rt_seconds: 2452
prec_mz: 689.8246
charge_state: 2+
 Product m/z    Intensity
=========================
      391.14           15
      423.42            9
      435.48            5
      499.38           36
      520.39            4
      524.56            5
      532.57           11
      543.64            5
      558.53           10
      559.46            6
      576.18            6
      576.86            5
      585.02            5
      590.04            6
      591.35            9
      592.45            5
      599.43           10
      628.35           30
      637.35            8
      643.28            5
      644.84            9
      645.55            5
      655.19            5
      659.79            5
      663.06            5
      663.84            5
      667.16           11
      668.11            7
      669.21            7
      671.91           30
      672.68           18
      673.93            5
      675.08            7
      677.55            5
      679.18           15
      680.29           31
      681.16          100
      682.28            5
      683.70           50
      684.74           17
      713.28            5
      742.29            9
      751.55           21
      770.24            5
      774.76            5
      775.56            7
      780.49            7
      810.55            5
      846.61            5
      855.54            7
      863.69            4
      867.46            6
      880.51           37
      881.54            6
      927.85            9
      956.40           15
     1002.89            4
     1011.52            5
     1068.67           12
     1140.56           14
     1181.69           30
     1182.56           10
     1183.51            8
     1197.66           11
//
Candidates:
1. HWVTLNEPYGY, probability 99%
PTMs: none | Chemical formula: C66H87N15O18 | Bonds covered: 7 of 10 | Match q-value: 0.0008 | Measured neutral mass: 1377.635 Da | Specificity: one end was not made by the enzyme
Explained peaks:
681.16: precursor-H2O++
880.51: b7
499.38: y4
628.35: y5
751.55: b6
956.40: y8
1140.56: b9
1197.66: b10
599.43: b10++
423.42: b3
742.29: y6
637.35: b5
855.54: y7
881.54: b7 M+1

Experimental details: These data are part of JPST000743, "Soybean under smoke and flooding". enzyme=trypsin. Note that the instrument was LTQ Orbitrap. The fragment scans are low resolution (about ±0.5 m/z).